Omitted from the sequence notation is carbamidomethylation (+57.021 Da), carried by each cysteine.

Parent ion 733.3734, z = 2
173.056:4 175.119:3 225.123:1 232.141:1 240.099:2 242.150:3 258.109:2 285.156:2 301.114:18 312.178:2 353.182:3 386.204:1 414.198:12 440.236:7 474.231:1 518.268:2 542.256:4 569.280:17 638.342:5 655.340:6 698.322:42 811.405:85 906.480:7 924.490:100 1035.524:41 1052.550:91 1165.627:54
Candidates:
1. (carb)-EQLQLLEEQHR: highly likely
Elemental formula: C61H100N20O22
Theoretical neutral mass: 1464.7321 Da
Precursor mass error: +0.1 ppm
Matched intensity: 98%
Cleavages seen: 10 of 10
Protein's organism: Homo sapiens
Stretches of unproven order: none
What each peak is: 175.119: y1 | 312.178: y2 | 440.236: y3 | 569.280: y4 | 698.322: y5 | 811.405: y6 | 924.490: y7 | 1052.550: y8 | 1165.627: y9 | 173.056: b1 | 301.114: b2 | 414.198: b3 | 542.256: b4 | 655.340: b5 | 906.480: y7-H2O | 1035.524: y8-NH3 | 518.268: y8-NH3(2+) | 638.342: y10-H2O(2+) | 386.204: a3 | 240.099: internal EQ-H2O | 242.150: internal QL | 258.109: internal EQ

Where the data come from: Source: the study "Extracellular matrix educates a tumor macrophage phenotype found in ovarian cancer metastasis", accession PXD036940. This sample is of Homo sapiens origin. Recorded for this sample: clinical group: ovarian cancer metastasis; extract: ECM enrichment, urea solubilization, trypsin digest. The protease here was trypsin. The data come from Q Exactive.